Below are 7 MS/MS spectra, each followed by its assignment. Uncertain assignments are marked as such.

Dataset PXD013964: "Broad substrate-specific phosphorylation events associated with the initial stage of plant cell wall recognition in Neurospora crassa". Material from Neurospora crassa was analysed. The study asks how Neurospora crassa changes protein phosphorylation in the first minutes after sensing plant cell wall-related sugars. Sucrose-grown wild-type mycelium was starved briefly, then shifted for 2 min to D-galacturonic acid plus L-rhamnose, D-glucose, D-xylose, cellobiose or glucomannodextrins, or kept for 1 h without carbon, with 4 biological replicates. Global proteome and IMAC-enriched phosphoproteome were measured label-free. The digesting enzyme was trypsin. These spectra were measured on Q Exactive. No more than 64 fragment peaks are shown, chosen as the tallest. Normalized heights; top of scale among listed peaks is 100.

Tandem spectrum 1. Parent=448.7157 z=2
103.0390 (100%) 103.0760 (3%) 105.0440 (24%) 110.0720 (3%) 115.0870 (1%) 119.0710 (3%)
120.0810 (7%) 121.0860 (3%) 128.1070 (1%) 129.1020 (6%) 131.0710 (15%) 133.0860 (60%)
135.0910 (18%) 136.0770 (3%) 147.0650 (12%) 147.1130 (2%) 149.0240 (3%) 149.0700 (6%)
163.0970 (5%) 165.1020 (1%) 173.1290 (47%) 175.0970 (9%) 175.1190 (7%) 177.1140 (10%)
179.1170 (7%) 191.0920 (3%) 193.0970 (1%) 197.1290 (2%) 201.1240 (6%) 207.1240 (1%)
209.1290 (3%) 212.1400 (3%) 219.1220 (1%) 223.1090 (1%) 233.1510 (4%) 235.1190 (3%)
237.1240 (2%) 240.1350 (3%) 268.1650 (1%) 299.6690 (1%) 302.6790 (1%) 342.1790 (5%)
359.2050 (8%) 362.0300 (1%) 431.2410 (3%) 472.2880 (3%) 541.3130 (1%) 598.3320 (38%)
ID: SLGS[+79.9663]LPSR
Confidence: firm, 99%
Marked peaks: 175.1190 [y1+], 359.2050 [y3+], 472.2880 [y4+], 201.1240 [b2+], 342.1790 [y3-NH3+], 541.3130 [y5-H3PO4+], 598.3320 [y6-H3PO4+], 299.6690 [y6-H3PO4++], 240.1350 [b3-H2O+], 173.1290 [a2+]

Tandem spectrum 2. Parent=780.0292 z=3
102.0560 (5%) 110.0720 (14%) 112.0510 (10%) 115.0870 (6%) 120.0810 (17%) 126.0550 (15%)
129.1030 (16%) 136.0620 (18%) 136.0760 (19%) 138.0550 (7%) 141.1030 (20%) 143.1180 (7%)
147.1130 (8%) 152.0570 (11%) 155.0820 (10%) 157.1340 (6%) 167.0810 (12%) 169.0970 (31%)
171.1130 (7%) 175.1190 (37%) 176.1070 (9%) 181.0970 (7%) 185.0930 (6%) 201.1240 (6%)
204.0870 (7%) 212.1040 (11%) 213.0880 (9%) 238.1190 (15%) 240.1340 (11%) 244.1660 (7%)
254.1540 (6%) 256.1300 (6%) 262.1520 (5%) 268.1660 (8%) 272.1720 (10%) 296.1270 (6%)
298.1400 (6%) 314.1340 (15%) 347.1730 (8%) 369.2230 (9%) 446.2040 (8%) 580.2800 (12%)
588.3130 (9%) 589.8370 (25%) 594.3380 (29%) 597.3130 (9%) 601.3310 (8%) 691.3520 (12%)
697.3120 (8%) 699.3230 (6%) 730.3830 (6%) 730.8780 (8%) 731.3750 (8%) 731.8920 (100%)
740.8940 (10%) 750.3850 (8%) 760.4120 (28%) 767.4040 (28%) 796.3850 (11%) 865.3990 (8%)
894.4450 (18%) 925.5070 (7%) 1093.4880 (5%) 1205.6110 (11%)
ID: APAPYGQHNVPGGYAPS[+79.9663]PPQPR
Confidence: good, 90%
Marked peaks: 175.1190 [y1+], 272.1720 [y2+], 594.3380 [y5+], 169.0970 [b2+], 240.1340 [b3+], 760.4120 [y7-H3PO4+], 1205.6110 [y12-H3PO4+], 141.1030 [a2+], 212.1040 [internal-PGG], 446.2040 [internal-PYGQ], 110.0720 [immonium H], 136.0760 [immonium Y]

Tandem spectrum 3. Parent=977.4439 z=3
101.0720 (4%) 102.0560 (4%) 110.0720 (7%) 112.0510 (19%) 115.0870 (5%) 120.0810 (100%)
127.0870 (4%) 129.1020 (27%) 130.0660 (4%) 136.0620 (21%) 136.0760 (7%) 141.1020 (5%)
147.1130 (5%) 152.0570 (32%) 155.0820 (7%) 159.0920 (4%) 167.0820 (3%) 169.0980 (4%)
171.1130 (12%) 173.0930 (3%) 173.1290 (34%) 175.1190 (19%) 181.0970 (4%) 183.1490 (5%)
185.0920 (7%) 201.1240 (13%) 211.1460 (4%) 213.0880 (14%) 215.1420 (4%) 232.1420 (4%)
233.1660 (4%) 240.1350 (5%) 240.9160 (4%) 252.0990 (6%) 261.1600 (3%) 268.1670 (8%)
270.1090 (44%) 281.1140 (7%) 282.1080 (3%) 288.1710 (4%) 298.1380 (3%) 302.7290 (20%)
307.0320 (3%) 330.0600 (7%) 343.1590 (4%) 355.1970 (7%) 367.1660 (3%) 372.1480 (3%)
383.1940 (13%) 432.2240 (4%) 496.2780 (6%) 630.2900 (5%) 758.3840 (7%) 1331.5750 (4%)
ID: DPGLLFINDLNFAADVEDDKS[+79.9663]EAEGR
Confidence: good, 90%
Marked peaks: 175.1190 [y1+], 232.1420 [y2+], 181.0970 [y3++], 432.2240 [y4+], 213.0880 [b2+], 270.1090 [b3+], 383.1940 [b4+], 496.2780 [b5+], 630.2900 [y6-H3PO4+], 758.3840 [y7-H3PO4+], 1331.5750 [y12-H3PO4+], 252.0990 [b3-H2O+], 185.0920 [a2+], 355.1970 [a4+], 127.0870 [internal-PG-CO], 155.0820 [internal-PG], 171.1130 [internal-GL], 233.1660 [internal-LF-CO], 261.1600 [internal-LF], 268.1670 [internal-PGL], 102.0560 [immonium E], 120.0810 [immonium F]

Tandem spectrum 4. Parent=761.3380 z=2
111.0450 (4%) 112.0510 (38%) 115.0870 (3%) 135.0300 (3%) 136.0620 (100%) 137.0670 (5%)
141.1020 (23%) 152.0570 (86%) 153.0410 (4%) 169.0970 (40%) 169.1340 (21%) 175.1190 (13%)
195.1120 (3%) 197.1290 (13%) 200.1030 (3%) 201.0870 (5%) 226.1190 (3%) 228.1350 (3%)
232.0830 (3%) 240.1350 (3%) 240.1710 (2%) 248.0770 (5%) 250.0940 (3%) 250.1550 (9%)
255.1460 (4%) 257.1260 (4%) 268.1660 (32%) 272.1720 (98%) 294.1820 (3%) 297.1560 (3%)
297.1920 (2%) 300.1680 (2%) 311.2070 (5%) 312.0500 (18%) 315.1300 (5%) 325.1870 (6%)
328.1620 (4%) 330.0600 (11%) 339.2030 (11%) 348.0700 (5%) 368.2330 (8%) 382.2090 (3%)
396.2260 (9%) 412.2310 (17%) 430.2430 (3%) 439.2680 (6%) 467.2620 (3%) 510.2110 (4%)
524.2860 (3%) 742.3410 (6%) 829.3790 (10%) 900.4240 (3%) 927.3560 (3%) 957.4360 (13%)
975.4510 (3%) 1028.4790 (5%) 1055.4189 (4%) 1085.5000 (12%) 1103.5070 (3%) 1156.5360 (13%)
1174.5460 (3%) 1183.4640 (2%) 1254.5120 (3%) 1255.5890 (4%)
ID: APVAGAGASGASDGT[+79.9663]PR
Confidence: good, 90%
Alternatives: APVAGAGASGAS[+79.9663]DGTPR [speculative, 5%]
Marked peaks under the best match: 175.1190 [y1+], 272.1720 [y2+], 510.2110 [y4+], 927.3560 [y9+], 1055.4189 [y11+], 1183.4640 [y13+], 1254.5120 [y14+], 169.0970 [b2+], 268.1660 [b3+], 339.2030 [b4+], 396.2260 [b5+], 467.2620 [b6+], 524.2860 [b7+], 255.1460 [y2-NH3+], 412.2310 [y4-H3PO4+], 742.3410 [y8-H3PO4+], 829.3790 [y9-H3PO4+], 900.4240 [y10-H3PO4+], 957.4360 [y11-H3PO4+], 1028.4790 [y12-H3PO4+], 1085.5000 [y13-H3PO4+], 1156.5360 [y14-H3PO4+], 1255.5890 [y15-H3PO4+], 250.1550 [b3-H2O+], 141.1020 [a2+], 240.1710 [a3+], 311.2070 [a4+], 439.2680 [a6+], 169.1340 [internal-PV-CO], 197.1290 [internal-PV], 200.1030 [internal-AGA], 228.1350 [internal-VAG], 257.1260 [internal-AGAG], 325.1870 [internal-PVAG]

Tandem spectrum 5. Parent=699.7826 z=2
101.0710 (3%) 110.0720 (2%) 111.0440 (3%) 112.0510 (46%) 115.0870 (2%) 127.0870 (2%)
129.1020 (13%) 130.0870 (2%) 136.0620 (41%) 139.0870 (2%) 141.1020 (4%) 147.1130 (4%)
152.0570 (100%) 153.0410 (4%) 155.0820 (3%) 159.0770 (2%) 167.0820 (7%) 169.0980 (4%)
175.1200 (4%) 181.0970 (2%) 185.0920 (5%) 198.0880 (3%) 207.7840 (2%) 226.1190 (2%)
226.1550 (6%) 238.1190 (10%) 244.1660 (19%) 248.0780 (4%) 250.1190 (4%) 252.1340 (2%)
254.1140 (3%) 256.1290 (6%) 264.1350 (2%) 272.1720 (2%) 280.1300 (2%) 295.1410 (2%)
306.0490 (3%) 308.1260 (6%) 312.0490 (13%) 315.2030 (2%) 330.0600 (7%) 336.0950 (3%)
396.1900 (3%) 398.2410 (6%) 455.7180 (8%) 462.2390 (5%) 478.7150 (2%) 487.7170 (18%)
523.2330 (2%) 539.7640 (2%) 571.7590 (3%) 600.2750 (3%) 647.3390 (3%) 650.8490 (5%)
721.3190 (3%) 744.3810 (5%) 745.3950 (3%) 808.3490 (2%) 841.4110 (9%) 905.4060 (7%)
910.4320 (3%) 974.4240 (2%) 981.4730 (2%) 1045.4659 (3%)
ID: TGPAS[+79.9663]PSGSDM[+15.9949]APK
Confidence: firm, 99%
Marked peaks: 147.1130 [y1+], 244.1660 [y2+], 315.2030 [y3+], 462.2390 [y4+], 721.3190 [y7+], 808.3490 [y8+], 905.4060 [y9+], 159.0770 [b2+], 256.1290 [b3+], 129.1020 [y1-H2O+], 130.0870 [y1-NH3+], 226.1550 [y2-H2O+], 398.2410 [y4-CH4SO+], 841.4110 [y9-CH4SO+], 974.4240 [y10-H3PO4+], 487.7170 [y10-H3PO4++], 1045.4659 [y11-H3PO4+], 523.2330 [y11-H3PO4++], 571.7590 [y12-H3PO4++], 600.2750 [y13-H3PO4++], 238.1190 [b3-H2O+], 396.1900 [b5-H3PO4+], 226.1190 [internal-GPA], 336.0950 [internal-PAS[+79.9663]]

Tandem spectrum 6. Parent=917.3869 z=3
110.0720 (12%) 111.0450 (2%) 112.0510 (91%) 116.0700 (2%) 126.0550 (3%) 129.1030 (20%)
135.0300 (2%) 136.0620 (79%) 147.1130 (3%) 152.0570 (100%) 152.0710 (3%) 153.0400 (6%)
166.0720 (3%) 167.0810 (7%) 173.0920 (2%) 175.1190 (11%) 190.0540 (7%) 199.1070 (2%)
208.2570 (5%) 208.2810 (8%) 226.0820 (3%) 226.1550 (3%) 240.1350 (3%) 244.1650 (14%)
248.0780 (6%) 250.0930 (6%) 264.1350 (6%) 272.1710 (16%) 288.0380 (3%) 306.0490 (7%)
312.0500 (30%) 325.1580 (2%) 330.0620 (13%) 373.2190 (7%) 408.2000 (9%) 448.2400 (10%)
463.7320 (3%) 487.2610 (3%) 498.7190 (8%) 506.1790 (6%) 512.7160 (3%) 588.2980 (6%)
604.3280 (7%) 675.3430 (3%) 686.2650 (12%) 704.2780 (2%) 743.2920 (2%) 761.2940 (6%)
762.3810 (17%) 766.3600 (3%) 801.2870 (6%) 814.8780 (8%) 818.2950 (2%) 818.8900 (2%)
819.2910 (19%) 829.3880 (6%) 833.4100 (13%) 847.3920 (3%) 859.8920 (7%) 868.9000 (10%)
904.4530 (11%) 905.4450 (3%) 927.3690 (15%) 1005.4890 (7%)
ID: [-17.0265]-QGRT[+79.9663]PTGPS[+79.9663]PPPANDETAASSTNPTR
Confidence: good, 95%
Marked peaks: 175.1190 [y1+], 373.2190 [y3+], 487.2610 [y4+], 675.3430 [y6+], 762.3810 [y7+], 833.4100 [y8+], 904.4530 [y9+], 1005.4890 [y10+], 766.3600 [y15++], 814.8780 [y16++], 325.1580 [b3+], 506.1790 [b4+], 704.2780 [b6+], 761.2940 [b7+], 408.2000 [b4-H3PO4+], 686.2650 [b6-H2O+], 743.2920 [b7-H2O+], 927.3690 [b9-H3PO4+], 512.7160 [b10-H3PO4++]

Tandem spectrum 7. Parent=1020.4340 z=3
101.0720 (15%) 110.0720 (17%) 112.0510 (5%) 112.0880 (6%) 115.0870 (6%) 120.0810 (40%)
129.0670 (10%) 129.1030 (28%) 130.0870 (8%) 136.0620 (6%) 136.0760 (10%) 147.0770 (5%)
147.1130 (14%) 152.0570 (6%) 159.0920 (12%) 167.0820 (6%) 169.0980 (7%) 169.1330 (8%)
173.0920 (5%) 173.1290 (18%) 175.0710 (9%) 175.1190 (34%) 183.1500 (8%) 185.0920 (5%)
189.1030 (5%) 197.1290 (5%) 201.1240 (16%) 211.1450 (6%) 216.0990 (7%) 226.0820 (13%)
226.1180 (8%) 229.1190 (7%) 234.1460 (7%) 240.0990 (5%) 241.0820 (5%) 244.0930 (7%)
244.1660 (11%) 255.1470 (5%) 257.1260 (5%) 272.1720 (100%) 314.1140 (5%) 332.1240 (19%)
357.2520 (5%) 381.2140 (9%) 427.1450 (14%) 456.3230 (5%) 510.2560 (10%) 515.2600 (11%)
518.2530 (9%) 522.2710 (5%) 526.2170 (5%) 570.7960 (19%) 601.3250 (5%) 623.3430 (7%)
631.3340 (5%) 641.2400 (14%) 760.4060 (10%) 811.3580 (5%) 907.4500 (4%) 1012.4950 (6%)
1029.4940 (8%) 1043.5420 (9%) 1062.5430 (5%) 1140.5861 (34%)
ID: SSS[+79.9663]FDC[+57.0215]GDARPSTSQQQPPWHIEFSK
Confidence: tentative, 60%
Alternatives: SS[+79.9663]SFDC[+57.0215]GDARPSTSQQQPPWHIEFSK [speculative, 10%]; S[+79.9663]SSFDC[+57.0215]GDARPSTSQQQPPWHIEFSK [speculative, 10%]
Marked peaks under the best match: 147.1130 [y1+], 234.1460 [y2+], 381.2140 [y3+], 510.2560 [y4+], 623.3430 [y5+], 760.4060 [y6+], 1043.5420 [y8+], 522.2710 [y8++], 1140.5861 [y9+], 570.7960 [y9++], 1062.5430 [y18++], 175.0710 [b2+], 129.1030 [y1-H2O+], 130.0870 [y1-NH3+], 244.0930 [b3-H3PO4+], 147.0770 [a2+], 518.2530 [internal-PPWH], 631.3340 [internal-PPWHI], 101.0720 [immonium Q], 110.0720 [immonium H], 112.0880 [immonium R-NH3], 120.0810 [immonium F], 159.0920 [immonium W]